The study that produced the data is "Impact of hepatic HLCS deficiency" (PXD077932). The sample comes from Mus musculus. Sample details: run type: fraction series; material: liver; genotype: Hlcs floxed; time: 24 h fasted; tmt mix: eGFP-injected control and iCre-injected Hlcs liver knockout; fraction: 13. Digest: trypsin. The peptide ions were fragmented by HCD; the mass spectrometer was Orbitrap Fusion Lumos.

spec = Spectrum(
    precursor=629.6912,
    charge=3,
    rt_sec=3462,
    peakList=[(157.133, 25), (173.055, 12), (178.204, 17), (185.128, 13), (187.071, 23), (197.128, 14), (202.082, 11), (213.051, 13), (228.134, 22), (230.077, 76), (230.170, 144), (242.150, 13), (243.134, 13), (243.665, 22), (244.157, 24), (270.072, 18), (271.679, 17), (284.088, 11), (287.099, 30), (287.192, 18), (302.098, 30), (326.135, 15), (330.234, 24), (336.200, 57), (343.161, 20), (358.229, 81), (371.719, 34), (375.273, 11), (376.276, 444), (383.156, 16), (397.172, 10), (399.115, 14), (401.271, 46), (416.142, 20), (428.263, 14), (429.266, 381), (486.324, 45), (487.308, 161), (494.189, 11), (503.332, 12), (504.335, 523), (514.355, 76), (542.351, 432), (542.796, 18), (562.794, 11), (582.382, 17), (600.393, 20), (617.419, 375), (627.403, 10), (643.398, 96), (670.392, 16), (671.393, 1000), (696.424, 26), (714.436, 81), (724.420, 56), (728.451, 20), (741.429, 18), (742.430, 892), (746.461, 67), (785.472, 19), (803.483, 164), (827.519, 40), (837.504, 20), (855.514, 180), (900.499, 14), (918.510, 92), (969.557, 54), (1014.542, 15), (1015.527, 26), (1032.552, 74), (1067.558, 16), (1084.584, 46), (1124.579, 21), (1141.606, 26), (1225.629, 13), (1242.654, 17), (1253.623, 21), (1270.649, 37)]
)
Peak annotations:
mz,ion
671.393,b5
742.430,b6
504.335,y2
376.276,y1
542.351,b4
429.266,b3
617.419,y3
855.514,b7
803.483,y5
487.308,y2-NH3
230.170,cleaved tag
643.398,a5
918.510,y6
714.436,a6
358.229,b2
230.077,internal ND
514.355,a4
1032.552,y7
746.461,y4
724.420,b6-H2O
969.557,b8
1084.584,b9
401.271,a3
486.324,y2-H2O
827.519,a7
1270.649,b11
302.098,internal DGE
287.099,internal NDG
1015.527,y7-NH3
1141.606,b10
157.133,internal AI-CO
330.234,a2
244.157,y2-NH3++
187.071,internal GE
228.134,internal LN
1124.579,b10-NH3
1253.623,b11-NH3
416.142,internal NDGE
343.161,internal LND
600.393,y3-NH3
728.451,y4-H2O
837.504,b7-H2O
785.472,y5-H2O
287.192,b1
1242.654,a11
1067.558,b9-NH3
1014.542,y7-H2O
900.499,y6-H2O
243.134,internal IE
185.128,internal AI
242.150,internal LQ
173.055,internal DG
284.088,internal DGE-H2O
202.082,internal ND-CO
Top candidate: [TMT6plex]-GAAIEALNDGELQK[TMT6plex]
Conf.: near certain
Error: +0.2 ppm | Species: Mus musculus | Measured neutral mass: 1886.052 Da | Residues whose order the peaks leave open: none